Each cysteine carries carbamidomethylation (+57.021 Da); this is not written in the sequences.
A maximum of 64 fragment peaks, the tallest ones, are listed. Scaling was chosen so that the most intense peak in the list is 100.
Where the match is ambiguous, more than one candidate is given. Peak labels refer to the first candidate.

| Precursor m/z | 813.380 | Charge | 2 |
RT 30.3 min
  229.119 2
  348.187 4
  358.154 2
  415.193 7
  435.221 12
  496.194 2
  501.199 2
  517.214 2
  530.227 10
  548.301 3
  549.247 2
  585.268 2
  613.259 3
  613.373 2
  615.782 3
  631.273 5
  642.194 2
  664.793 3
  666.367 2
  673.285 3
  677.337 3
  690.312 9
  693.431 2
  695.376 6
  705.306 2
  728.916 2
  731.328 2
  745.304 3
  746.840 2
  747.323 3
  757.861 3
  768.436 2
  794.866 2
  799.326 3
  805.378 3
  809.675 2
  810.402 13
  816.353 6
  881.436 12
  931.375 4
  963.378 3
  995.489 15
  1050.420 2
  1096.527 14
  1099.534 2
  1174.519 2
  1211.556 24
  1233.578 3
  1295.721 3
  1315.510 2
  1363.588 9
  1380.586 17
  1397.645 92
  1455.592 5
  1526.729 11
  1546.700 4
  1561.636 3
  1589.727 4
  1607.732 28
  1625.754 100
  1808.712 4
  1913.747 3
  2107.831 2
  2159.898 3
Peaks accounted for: 229.119 -> b2+, 348.187 -> y3+, 415.193 -> b3+, 435.221 -> y4+, 530.227 -> b4+, 548.301 -> y5+, 613.259 -> b5-H2O+, 631.273 -> b5+, 690.312 -> y12-H2O++, 695.376 -> y6+, 745.304 -> b6+, 799.326 -> b7-NH3+, 810.402 -> y7+, 816.353 -> b7+, 881.436 -> y8+, 931.375 -> b8+, 995.489 -> y9+, 1096.527 -> y10+, 1174.519 -> b10-NH3+, 1211.556 -> y11+, 1380.586 -> y12-NH3+, 1397.645 -> y12+, 1625.754 -> precursor+
Sequences that fit:
#1 VEWDTNADFLSSNK | very high, 99%
Modifications: none | Formula: C71H104N18O26 | Monoisotopic mass: 1624.7369 Da | Intensity explained: 72% | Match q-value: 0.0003 | Observed mass: 1624.745 Da

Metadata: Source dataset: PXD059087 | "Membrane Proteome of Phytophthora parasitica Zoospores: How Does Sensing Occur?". The sample analysed here came from Phytophthora nicotianae. Proteolysis was carried out with trypsin. Instrument of acquisition: timsTOF Pro.